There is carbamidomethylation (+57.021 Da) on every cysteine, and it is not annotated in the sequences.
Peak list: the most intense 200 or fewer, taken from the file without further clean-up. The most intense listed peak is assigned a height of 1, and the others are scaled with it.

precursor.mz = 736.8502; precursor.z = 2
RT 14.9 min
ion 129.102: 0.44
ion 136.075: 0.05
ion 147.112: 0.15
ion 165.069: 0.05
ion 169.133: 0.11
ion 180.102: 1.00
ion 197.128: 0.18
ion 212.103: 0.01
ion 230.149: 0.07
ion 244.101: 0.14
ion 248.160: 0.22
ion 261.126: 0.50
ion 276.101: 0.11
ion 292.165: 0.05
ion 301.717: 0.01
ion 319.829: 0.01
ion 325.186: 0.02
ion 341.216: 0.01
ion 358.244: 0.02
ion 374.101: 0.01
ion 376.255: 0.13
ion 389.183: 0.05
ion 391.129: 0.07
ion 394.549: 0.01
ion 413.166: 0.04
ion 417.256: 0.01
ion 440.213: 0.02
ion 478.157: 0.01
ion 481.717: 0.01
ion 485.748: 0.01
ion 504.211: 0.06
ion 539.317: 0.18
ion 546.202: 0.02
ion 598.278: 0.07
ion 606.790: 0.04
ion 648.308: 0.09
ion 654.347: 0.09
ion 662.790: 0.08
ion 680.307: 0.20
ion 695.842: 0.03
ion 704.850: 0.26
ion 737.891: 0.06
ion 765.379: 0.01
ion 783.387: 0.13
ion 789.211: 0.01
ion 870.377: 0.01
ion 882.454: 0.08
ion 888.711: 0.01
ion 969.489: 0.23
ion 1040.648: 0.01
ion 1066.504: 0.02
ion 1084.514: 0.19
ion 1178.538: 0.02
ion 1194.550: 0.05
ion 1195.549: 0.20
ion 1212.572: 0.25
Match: IM(+15.99)QDSVEDYKTK - secure
PTMs: oxidation on M2
Formula: C62H101N15O24S
Theoretical neutral mass: 1471.6865 Da
Cleavages seen: 11 of 11
Protein: KRT4 protein (KRT4, A4IFP2)
Position in protein: 225-236
Taxon: Bos taurus
Precursor neutral mass: 1471.686 Da
Order not fixed by the main ion series: none
Peak annotations: 147.112: y1 | 248.160: y2 | 376.255: y3 | 539.317: y4 | 654.347: y5 | 783.387: y6 | 882.454: y7 | 969.489: y8 | 1084.514: y9 | 1212.572: y10 | 606.790: y10^2 | 680.307: y11^2 | 261.126: b2 | 389.183: b3 | 504.211: b4 | 129.102: y1-H2O | 230.149: y2-H2O | 358.244: y3-H2O | 765.379: y6-H2O | 1066.504: y9-H2O | 1195.549: y10-NH3 | 598.278: y10-NH3^2 | 648.308: y11-CH4SO^2 | 197.128: b2-CH4SO | 325.186: b3-CH4SO | 440.213: b4-CH4SO | 870.377: b8-CH4SO | 704.850: precursor-CH4SO^2 | 276.101: internal M(+15.99)Q | 292.165: internal YK | 391.129: internal M(+15.99)QD | 478.157: internal M(+15.99)QDS | 136.075: imm(Y)

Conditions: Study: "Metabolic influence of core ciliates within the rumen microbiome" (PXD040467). Species: Bos taurus. Genome-centric metaproteomics of rumen fluid from lactating dairy cows and goats fed a control hay/concentrate diet or a diet supplemented with corn oil and wheat starch, which lowers methane emission. The study asks what metabolic niches rumen ciliate protozoa occupy relative to bacteria and how diet shifts them; an independent bull feeding dataset was used for validation. Conditions of this sample: material: rumen fluid; extract: SDS lysate, in-gel tryptic digest. Cleaved with trypsin. Acquisition instrument: Q Exactive HF.